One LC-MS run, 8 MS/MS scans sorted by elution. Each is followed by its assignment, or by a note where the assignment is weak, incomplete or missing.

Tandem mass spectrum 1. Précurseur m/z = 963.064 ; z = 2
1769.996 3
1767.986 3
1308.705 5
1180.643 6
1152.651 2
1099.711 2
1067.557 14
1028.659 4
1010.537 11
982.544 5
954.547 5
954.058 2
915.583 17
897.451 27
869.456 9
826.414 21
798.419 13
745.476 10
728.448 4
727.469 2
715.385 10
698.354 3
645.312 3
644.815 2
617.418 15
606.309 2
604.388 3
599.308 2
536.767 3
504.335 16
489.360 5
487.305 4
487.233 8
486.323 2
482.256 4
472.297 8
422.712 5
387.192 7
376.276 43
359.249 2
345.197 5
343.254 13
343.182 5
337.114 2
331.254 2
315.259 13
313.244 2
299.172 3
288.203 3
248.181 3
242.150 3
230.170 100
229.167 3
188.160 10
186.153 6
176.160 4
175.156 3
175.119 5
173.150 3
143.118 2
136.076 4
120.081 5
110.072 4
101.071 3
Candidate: [TMT6plex]-IED[Dehydrated]EQAIGIQLQK[TMT6plex]
Match confidence: 75%
Could also be: [TMT6plex]-IEDE[Dehydrated]QAIGIQLQK[TMT6plex], probability 15%
The site of the modification is ambiguous.
Source protein: Myosin-2 (Myh2, G3UW82)
Identified fragments for the leading candidate: 376.276 y1 +K[TMT6plex], 504.335 y2 +Q, 617.418 y3 +L, 745.476 y4 +Q, 915.583 y6 +GI, 1028.659 y7 +I, 1099.711 y8 +A, 343.254 b1 +[TMT6plex]-I, 472.297 b2 +E, 698.354 b4 +D[Dehydrated]E, 826.414 b5 +Q, 897.451 b6 +A, 1010.537 b7 +I, 1067.557 b8 +G, 1180.643 b9 +I, 1308.705 b10 +Q, 359.249 y1-17, 486.323 y2-18, 487.305 y2-17, 727.469 y4-18, 728.448 y4-17, 315.259 a1, 798.419 a5, 869.456 a6, 982.544 a7, 1152.651 a9, 954.058 precursor-18^2+, 954.547 precursor-17^2+, 242.150 int(IQ), 299.172 int(GIQ), 101.071 imm(Q), 230.170 intact tag

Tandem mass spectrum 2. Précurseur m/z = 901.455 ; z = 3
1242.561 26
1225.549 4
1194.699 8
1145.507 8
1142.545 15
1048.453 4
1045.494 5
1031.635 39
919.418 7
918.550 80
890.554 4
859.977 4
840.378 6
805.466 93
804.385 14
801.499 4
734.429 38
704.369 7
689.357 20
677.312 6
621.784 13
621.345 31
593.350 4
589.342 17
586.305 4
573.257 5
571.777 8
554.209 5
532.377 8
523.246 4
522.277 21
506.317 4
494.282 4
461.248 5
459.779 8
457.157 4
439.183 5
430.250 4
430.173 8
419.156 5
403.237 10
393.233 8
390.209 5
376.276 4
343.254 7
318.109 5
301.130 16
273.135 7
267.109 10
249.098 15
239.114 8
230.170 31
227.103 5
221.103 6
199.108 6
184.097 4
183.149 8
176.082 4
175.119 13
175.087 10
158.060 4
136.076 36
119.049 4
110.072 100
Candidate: [TMT6plex]-YEVLALLYHEPPEDDK[Succinyl]ASQR
Match confidence: 85%
Could also be: something unlisted, probability 15%
Modified residues: a TMT 6/10/11-plex tag on the N-terminus and succinylation on K16
Calculated mass: 2701.3438 Da
Source protein: Calsequestrin-1 (Casq1, O09165)
Order not shown by the fragments: H9-E10, S18-Q19
Identified fragments: 175.119 y1 +R, 390.209 y3 +SQ, 461.248 y4 +A, 689.357 y5 +K[Succinyl], 804.385 y6 +D, 919.418 y7 +D, 1048.453 y8 +E, 1145.507 y9 +P, 573.257 y9^2+, 1242.561 y10 +P, 621.784 y10^2+, 393.233 b1 +[TMT6plex]-Y, 522.277 b2 +E, 621.345 b3 +V, 734.429 b4 +L, 805.466 b5 +A, 918.550 b6 +L, 1031.635 b7 +L, 1194.699 b8 +Y, 494.282 a2, 593.350 a3, 890.554 a6, 199.108 int(EP-28), 227.103 int(EP), 239.114 int(HE-28), 249.098 int(HE-18), 267.109 int(HE), 273.135 int(YH-28), 301.130 int(YH), 430.173 int(YHE), 439.183 int(PPED), 457.157 int(PEDD), 554.209 int(PPEDD), 110.072 imm(H), 136.076 imm(Y), 230.170 intact tag

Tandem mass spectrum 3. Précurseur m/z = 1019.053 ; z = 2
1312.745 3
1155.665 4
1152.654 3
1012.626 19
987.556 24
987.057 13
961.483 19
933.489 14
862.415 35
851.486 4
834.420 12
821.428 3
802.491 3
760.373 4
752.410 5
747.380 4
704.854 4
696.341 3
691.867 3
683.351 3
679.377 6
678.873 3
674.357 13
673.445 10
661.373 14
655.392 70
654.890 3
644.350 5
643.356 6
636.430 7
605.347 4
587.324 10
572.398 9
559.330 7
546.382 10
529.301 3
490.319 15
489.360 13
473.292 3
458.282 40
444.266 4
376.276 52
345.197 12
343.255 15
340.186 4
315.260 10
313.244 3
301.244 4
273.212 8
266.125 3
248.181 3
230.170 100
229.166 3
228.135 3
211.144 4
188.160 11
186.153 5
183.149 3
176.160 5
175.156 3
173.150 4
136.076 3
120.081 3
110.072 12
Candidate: [TMT6plex]-LDEGW[Dioxidation]VPLETM[Oxidation]IK[TMT6plex]
Match confidence: 75%
Could also be: [TMT6plex]-LDEGW[Dioxidation]VP[Oxidation]LETMIK[TMT6plex], probability 10%
The site of the modification is ambiguous.
Source protein: Lupus La protein homolog (Ssb, P32067)
Identified fragments for the leading candidate: 376.276 y1 +K[TMT6plex], 489.360 y2 +I, 343.255 b1 +[TMT6plex]-L, 458.282 b2 +D, 587.324 b3 +E, 644.350 b4 +G, 862.415 b5 +W[Dioxidation], 961.483 b6 +V, 572.398 y3-64, 673.445 y4-64, 802.491 y5-64, 1012.626 y7-64, 315.260 a1, 559.330 a3, 834.420 a5, 933.489 a6, 987.057 precursor-64^2+, 340.186 int(PLE), 230.170 intact tag, 987.556 precursor-64^2+ isotope

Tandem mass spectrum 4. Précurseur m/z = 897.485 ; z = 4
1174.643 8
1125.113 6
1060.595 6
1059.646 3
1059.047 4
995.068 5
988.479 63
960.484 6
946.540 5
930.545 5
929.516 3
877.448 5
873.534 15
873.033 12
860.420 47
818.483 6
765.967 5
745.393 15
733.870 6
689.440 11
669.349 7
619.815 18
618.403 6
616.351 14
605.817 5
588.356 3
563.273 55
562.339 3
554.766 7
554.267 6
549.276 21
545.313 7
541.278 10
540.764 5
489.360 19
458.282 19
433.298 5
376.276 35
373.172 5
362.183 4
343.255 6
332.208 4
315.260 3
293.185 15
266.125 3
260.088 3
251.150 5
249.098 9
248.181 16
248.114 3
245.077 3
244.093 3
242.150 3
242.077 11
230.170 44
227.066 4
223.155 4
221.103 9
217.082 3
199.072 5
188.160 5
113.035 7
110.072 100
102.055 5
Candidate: [TMT6plex]-LDSAEDQHLVEMEDTLNK[TMT6plex]LQEAEIK[TMT6plex] at M+1
Match confidence: 90%
Could also be: nothing close
Modified residues: a TMT 6/10/11-plex tag on the N-terminus, a TMT 6/10/11-plex tag on K18 and a TMT 6/10/11-plex tag on K25
Calculated mass: 3584.8852 Da
Source protein: CAP-Gly domain-containing linker protein 1 (Clip1, Q922J3)
Order not shown by the fragments: T15-L16, N17-L19
Identified fragments: 376.276 y1 +K[TMT6plex], 489.360 y2 +I, 618.403 y3 +E, 689.440 y4 +A, 818.483 y5 +E, 946.540 y6 +Q, 765.967 y9^2+ +NK[TMT6plex]L, 873.033 y11^2+ +TL, 930.545 y12^2+ +D, 995.068 y13^2+ +E, 1060.595 y14^2+ +M, 1125.113 y15^2+ +E, 1174.643 y16^2+ +V, 343.255 b1 +[TMT6plex]-L, 458.282 b2 +D, 545.313 b3 +S, 616.351 b4 +A, 745.393 b5 +E, 860.420 b6 +D, 988.479 b7 +Q, 563.273 b8^2+ +H, 619.815 b9^2+ +L, 669.349 b10^2+ +V, 733.870 b11^2+ +E, 929.516 y6-17, 554.267 b8-18^2+, 315.260 a1, 588.356 a4, 960.484 a7, 199.072 int(DT-18), 217.082 int(DT), 223.155 int(HL-28), 227.066 int(ED-18), 242.150 int(LQ), 244.093 int(DQ), 245.077 int(ED), 251.150 int(HL), 266.125 int(QH), 102.055 imm(E), 110.072 imm(H), 230.170 intact tag, 554.766 b8-18^2+ isotope, 873.534 y11^2+ isotope

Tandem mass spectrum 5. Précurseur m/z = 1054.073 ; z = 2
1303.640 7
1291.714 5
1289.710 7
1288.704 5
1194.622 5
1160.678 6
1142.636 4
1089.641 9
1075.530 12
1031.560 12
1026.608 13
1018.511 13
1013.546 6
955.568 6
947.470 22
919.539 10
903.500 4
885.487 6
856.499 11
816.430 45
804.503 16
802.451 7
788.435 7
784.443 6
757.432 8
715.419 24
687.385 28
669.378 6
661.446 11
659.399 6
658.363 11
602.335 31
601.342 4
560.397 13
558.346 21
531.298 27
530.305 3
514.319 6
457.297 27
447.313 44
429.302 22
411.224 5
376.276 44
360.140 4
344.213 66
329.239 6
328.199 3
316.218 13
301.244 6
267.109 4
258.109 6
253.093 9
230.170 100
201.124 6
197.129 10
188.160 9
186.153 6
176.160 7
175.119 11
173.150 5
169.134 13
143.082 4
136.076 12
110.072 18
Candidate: [TMT6plex]-NLTEEMAGLDE[Methyl]TIAK[TMT6plex]
Match confidence: 90%
Could also be: nothing close
Modified residues: a TMT 6/10/11-plex tag on the N-terminus, methylation on E11 and a TMT 6/10/11-plex tag on K15
Calculated mass: 2106.1284 Da
Order not shown by the fragments: none
Identified fragments: 376.276 y1 +K[TMT6plex], 447.313 y2 +A, 560.397 y3 +I, 661.446 y4 +T, 804.503 y5 +E[Methyl], 919.539 y6 +D, 1089.641 y8 +GL, 1160.678 y9 +A, 1291.714 y10 +M, 344.213 b1 +[TMT6plex]-N, 457.297 b2 +L, 558.346 b3 +T, 687.385 b4 +E, 816.430 b5 +E, 947.470 b6 +M, 1018.511 b7 +A, 1075.530 b8 +G, 1303.640 b10 +LD, 669.378 b4-18, 316.218 a1, 429.302 a2, 788.435 a5, 360.140 int(TEE), 230.170 intact tag

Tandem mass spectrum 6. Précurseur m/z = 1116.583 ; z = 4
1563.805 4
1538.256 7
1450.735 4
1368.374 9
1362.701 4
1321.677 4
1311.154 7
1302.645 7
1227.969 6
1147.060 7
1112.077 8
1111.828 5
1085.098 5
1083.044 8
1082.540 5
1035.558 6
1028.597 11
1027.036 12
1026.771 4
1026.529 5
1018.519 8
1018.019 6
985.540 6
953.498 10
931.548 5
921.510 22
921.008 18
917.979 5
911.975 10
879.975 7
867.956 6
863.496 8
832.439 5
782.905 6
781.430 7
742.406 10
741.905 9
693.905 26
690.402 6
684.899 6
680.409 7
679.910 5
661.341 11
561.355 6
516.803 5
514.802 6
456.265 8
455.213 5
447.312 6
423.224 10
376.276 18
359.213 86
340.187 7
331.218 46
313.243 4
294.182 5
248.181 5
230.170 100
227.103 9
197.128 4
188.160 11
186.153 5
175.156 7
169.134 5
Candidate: [TMT6plex]-EPPVEFTK[TMT6plex]PLEDQTVEEEATAVLEC[Carbamidomethyl]EVSRENAK[TMT6plex] at M+2
Match confidence: 99%
Could also be: nothing close
Modified residues: a TMT 6/10/11-plex tag on the N-terminus, a TMT 6/10/11-plex tag on K8, carbamidomethylation on C25 and a TMT 6/10/11-plex tag on K33
Calculated mass: 4460.2877 Da
Source protein: Titin (Ttn, A2ASS6)
Order not shown by the fragments: P3-E5, F6-K8, P9-E11, Q13-T14, T20-V22, L23-E24, C25-E26, V27-R29
Identified fragments: 376.276 y1 +K[TMT6plex], 447.312 y2 +A, 561.355 y3 +N, 690.402 y4 +E, 516.803 y7^2+ +VSR, 1321.677 y9 +C[Carbamidomethyl]E, 661.341 y9^2+, 1563.805 y11 +LE, 917.979 y14^2+ +TAV, 953.498 y15^2+ +A, 1018.019 y16^2+ +E, 1082.540 y17^2+ +E, 1147.060 y18^2+ +E, 1311.154 y21^2+ +QTV, 1538.256 y25^2+, 1368.374 y32^3+, 1026.529 y32^4+, 359.213 b1 +[TMT6plex]-E, 456.265 b2 +P, 781.430 b5 +PVE, 693.905 b8^2+ +FTK[TMT6plex], 863.496 b11^2+ +PLE, 921.008 b12^2+ +D, 1035.558 b14^2+ +QT, 1085.098 b15^2+ +V, 1302.645 y21-17^2+, 684.899 b8-18^2+, 331.218 a1, 1111.828 precursor-17^4+, 169.134 int(PV-28), 197.128 int(PV), 294.182 int(PPV), 340.187 int(PLE), 423.224 int(PPVE), 455.213 int(PLED), 931.548 int(PVEFTK[TMT6plex]), 230.170 intact tag, 921.510 b12^2+ isotope, 1018.519 y16^2+ isotope, 1026.771 y32^4+ isotope, 1083.044 y17^2+ isotope, 1112.077 precursor-17^4+ isotope

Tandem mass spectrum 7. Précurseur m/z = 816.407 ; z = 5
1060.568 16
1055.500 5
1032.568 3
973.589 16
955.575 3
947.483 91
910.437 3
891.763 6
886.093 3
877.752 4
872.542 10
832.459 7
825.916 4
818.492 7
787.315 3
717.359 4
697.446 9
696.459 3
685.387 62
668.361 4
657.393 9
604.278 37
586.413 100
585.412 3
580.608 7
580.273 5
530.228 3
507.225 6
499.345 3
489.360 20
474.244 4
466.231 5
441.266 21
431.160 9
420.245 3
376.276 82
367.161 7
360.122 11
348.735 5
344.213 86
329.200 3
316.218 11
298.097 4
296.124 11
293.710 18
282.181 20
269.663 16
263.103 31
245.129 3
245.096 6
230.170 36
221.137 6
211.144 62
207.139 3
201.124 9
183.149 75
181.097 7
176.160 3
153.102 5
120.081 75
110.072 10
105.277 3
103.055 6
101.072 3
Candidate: [TMT6plex]-NPPFFDIPLAPM[Oxidation]DAVVGESADLEC[Carbamidomethyl]HVTGTQPIK[TMT6plex] with a calcium ion in place of two protons (+37.947 Da); the site is not settled
Match confidence: 30%
Could also be: something unlisted, probability 70%
Identified fragments: 376.276 y1 +K[TMT6plex], 489.360 y2 +I, 586.413 y3 +P, 293.710 y3^2+, 872.542 y6 +GTQ, 973.589 y7 +T, 344.213 b1 +[TMT6plex]-N, 441.266 b2 +P, 685.387 b4 +PF, 832.459 b5 +F, 947.483 b6 +D, 1060.568 b7 +I, 696.459 y4-18, 697.446 y4-17, 955.575 y7-18, 668.361 b4-17, 316.218 a1, 657.393 a4, 1032.568 a7, 183.149 int(IP-28), 201.124 int(VT), 211.144 int(IP), 245.096 int(PM[Oxidation]), 245.129 int(PF), 263.103 int(FD), 282.181 int(PLA), 298.097 int(C[Carbamidomethyl]H), 360.122 int(PM[Oxidation]D), 431.160 int(APM[Oxidation]D), 507.225 int(PFFD), 530.228 int(PM[Oxidation]DAV), 604.278 int(PPFFD), 717.359 int(PPFFDI), 101.072 imm(Q), 110.072 imm(H), 120.081 imm(F), 230.170 intact tag

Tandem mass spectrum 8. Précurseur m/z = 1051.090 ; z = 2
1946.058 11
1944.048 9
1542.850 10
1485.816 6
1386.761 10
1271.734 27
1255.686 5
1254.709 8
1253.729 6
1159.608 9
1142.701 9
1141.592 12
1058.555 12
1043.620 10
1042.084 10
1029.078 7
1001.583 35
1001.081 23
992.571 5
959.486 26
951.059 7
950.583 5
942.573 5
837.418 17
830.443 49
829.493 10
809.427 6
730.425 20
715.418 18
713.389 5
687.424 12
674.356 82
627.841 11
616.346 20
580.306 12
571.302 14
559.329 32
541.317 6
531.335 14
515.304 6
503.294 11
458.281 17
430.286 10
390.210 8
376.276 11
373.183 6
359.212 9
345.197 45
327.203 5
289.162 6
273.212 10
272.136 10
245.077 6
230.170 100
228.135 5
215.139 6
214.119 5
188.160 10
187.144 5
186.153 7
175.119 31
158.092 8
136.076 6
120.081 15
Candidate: [TMT6plex]-TK[Succinyl]GVDEVTIVNILTNR
Match confidence: 90%
Could also be: nothing close
Modified residues: a TMT 6/10/11-plex tag on the N-terminus and succinylation on K2
Calculated mass: 2100.1629 Da
Source protein: Annexin A2 (Anxa2, P07356)
Order not shown by the fragments: T1-K2
Identified fragments: 175.119 y1 +R, 289.162 y2 +N, 390.210 y3 +T, 503.294 y4 +L, 730.425 y6 +NI, 829.493 y7 +V, 942.573 y8 +I, 1043.620 y9 +T, 1142.701 y10 +V, 1271.734 y11 +E, 1386.761 y12 +D, 1542.850 y14 +GV, 559.329 b2 +[TMT6plex]-TK[Succinyl], 616.346 b3 +G, 715.418 b4 +V, 830.443 b5 +D, 959.486 b6 +E, 1058.555 b7 +V, 1159.608 b8 +T, 580.306 b8^2+, 1485.816 b11 +IVN, 158.092 y1-17, 272.136 y2-17, 373.183 y3-17, 713.389 y6-17, 1253.729 y11-18, 1254.709 y11-17, 541.317 b2-18, 1141.592 b8-18, 571.302 b8-18^2+, 627.841 b9-18^2+, 531.335 a2, 687.424 a4, 1042.084 precursor-18^2+, 187.144 int(TI-28), 214.119 int(VN), 215.139 int(TI), 228.135 int(NI), 245.077 int(DE), 327.203 int(IVN), 230.170 intact tag

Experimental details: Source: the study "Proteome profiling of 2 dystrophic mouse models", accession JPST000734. Species of origin: Mus musculus. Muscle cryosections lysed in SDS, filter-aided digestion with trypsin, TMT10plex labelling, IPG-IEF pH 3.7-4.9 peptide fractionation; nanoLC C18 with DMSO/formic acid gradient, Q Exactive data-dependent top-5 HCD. Sample conditions: strain: C57BL/6 background; material: tibialis anterior muscle; health: mixed: healthy and Duchenne muscular dystrophy models; time: 16 weeks of age; multiplexed genotypes: wild type, mdx, mdx52 (3 mice each); fraction: IEF fraction 24. Cleavage enzyme: trypsin. The instrument in this experiment was Q Exactive; ions were fragmented by HCD.